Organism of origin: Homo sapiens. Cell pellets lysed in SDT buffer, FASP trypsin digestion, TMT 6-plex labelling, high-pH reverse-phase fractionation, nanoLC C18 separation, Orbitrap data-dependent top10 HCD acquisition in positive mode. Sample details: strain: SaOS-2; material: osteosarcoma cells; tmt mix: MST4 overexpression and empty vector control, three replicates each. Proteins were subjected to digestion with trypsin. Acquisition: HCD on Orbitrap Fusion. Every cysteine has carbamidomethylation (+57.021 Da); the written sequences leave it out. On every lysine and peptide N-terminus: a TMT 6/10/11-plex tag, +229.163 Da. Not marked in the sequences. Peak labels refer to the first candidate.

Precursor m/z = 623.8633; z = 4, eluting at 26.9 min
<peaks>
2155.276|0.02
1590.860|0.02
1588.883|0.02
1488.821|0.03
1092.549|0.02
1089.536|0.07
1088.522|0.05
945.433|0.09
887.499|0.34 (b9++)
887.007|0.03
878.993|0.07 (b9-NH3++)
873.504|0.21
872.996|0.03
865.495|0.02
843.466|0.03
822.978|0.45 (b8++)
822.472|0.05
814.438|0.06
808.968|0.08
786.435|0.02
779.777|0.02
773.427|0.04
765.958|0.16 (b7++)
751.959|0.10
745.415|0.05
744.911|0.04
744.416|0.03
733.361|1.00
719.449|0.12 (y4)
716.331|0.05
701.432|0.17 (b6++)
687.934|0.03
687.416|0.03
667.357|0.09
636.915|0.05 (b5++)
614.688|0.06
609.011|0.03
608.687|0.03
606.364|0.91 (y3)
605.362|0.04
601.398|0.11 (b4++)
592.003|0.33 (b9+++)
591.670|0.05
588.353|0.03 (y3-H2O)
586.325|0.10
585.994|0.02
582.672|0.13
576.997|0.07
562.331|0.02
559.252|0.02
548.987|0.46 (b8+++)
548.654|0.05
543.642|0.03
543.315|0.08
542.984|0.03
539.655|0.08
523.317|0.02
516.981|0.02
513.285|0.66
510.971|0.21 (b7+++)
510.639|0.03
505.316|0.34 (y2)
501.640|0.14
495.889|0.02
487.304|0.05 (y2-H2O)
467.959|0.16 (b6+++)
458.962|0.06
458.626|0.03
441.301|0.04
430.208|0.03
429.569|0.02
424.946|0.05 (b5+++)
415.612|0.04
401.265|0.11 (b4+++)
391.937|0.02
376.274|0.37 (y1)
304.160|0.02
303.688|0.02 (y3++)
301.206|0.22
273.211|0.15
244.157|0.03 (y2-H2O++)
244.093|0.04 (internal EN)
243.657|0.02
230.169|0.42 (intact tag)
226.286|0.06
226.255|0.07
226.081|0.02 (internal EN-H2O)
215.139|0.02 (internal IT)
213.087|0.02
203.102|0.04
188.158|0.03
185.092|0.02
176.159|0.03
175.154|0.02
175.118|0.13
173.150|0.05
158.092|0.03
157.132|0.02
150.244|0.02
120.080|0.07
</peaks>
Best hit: KKQEAEENEITEK 0.99
Elemental formula: C97[13C]16H190N22[15N]4O35
Monoisotopic mass: 2491.4305 Da
Bond coverage: 9 of 12
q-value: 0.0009
Order not fixed by the main ion series: K1-E4